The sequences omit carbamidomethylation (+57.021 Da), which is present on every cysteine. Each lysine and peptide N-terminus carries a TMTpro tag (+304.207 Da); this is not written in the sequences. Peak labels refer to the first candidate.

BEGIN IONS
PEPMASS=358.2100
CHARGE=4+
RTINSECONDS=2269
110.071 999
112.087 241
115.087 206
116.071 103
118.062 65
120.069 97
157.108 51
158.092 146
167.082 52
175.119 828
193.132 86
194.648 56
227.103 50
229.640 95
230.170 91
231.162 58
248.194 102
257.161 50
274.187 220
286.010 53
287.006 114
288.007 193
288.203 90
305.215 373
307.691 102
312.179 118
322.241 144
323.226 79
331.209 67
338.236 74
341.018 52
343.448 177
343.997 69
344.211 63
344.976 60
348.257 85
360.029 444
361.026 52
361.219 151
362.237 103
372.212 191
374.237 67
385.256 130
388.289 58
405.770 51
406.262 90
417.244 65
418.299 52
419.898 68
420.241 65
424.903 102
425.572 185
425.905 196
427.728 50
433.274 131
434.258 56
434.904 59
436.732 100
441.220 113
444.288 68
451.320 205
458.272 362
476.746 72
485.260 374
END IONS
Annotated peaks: 112.087 imm(R-NH3) | 157.108 y1-H2O | 158.092 y1-NH3 | 175.119 y1 | 229.640 y4 2+ | 231.162 b1 2+ | 257.161 y2-NH3 | 274.187 y2 | 305.215 tag ion | 307.691 y5 2+ | 344.211 b3 2+ | 361.219 y3 | 372.212 y6 2+ | 427.728 y7-H2O 2+ | 436.732 y7 2+ | 458.272 y4 | 476.746 y8-NH3 2+ | 485.260 y8 2+
Peptide: RPEERPSVR
Match probability: 99%
Monoisotopic mass: 1428.8122 Da
Mass error: -0.9 ppm
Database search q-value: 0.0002
Protein match: Serine/threonine-protein kinase Nek4 (NEK4, P51957)
Protein positions: 245-253
Taxon: Homo sapiens
Order not shown by the fragments: none

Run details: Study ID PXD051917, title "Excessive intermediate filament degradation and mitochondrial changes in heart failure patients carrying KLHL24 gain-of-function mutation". Organism of origin: Homo sapiens. Enzyme used for proteolysis: trypsin. For these measurements the instrument was Orbitrap Exploris 480 and fragmentation was done by HCD.